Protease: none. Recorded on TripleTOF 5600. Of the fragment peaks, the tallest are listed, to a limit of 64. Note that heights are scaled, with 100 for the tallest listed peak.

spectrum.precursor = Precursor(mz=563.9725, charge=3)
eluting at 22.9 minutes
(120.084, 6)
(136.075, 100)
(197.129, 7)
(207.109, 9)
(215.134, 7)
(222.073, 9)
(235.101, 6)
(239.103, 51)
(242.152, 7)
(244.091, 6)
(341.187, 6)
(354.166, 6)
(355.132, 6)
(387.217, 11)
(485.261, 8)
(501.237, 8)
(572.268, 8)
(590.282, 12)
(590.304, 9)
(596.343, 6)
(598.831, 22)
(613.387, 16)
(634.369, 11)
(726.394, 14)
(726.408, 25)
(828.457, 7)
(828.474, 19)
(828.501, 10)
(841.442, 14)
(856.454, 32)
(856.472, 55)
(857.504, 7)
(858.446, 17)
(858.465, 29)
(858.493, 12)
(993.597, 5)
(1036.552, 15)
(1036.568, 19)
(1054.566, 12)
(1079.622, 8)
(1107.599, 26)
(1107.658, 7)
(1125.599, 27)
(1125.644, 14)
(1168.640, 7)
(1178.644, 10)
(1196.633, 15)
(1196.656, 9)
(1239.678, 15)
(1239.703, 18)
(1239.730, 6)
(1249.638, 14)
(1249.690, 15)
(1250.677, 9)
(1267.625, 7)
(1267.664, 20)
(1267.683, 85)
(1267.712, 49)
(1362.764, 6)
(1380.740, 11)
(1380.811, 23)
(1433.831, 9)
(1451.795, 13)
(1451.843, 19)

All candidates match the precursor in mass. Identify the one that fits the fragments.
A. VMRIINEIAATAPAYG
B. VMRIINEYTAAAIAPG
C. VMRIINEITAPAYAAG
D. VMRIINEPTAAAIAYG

VMRIINEPTAAAIAYG, candidate D. Matches among the b and y ions: 7 for A, 3 for B, 3 for C and 12 for D.

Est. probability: 0.99
Fragment assignments:
136.08,Imm-Y
1267.68,b12
856.47,b7
239.10,y2
1125.60,b10
1107.60,b10-18
726.41,b14^2+
598.83,b11^2+
828.47,a7
1036.57,b9-18
613.39,b5
1249.69,b12-18
1451.80,b14
1054.57,b9
1380.74,b13
387.22,b3
1178.64,b11-18
1250.68,b12-17
590.30,b11-17^2+
1196.66,b11
1362.76,b13-18
244.09,int(NE)